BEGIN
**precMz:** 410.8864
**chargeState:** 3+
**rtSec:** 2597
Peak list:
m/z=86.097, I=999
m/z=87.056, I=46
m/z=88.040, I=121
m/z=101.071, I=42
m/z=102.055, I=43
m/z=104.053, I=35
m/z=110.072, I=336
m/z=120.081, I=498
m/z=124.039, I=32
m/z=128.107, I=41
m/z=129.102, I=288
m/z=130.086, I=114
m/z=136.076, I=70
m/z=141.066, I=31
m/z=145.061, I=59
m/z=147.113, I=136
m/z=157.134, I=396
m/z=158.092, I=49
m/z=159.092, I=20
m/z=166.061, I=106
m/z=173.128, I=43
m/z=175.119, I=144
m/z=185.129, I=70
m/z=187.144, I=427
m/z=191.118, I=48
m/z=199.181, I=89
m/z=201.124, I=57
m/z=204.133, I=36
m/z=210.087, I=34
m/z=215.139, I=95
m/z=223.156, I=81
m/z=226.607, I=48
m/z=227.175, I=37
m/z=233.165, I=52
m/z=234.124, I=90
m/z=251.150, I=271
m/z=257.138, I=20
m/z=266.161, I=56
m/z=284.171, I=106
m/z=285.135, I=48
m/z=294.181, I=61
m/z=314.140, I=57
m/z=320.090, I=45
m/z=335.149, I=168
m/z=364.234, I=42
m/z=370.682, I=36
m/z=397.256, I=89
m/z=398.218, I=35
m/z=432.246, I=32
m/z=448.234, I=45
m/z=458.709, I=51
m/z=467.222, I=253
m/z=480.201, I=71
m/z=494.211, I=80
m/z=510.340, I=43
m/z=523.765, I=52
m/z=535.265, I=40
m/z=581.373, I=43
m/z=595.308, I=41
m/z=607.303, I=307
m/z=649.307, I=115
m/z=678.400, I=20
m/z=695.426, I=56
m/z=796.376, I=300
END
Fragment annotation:
y1 175.119
y2 335.149
y3 448.234
y4 535.265
y5 649.307
y6 796.376
y7²⁺ 467.222
y8²⁺ 523.765
b2 185.129
y1-NH3 158.092
y7-NH3²⁺ 458.709
a2 157.134
int. SI-CO 173.128
int. LL-CO 199.181
int. SI 201.124
int. LH-CO 223.156
int. LL 227.175
int. LH 251.150
int. HF-CO 257.138
int. HF 285.135
int. LLH 364.234
int. LHF 398.218
imm. L/I 86.097
imm. N 87.056
imm. H 110.072
imm. F 120.081
Peptide call: ALLHFNSIC[+57.0215]R
Conf.: confident, 99%
Competing matches: n/a
Chemical formula: C54H87N17O14S
Calculated mass: 1229.6339 Da
Bonds covered: 8 of 9
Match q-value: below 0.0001
Observed mass: 1229.637 Da
Order not fixed by the main ion series: A1-L2

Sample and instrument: The study covers Homo sapiens and Mus musculus. PSD fractionation (sucrose/Triton/deoxycholate) or antibody immunoprecipitation from cortex lysate; SDS-PAGE, gel slices trypsin-digested, peptides extracted, stage-tip desalting; nanoLC (EASY-nLC1200) on Q Exactive Plus Orbitrap. Experimental condition: strain: hiPSC-derived induced neurons; material: induced neurons; time: 3 weeks; extract: postsynaptic density fraction. Digested with trypsin. MS2 fragmentation method: HCD.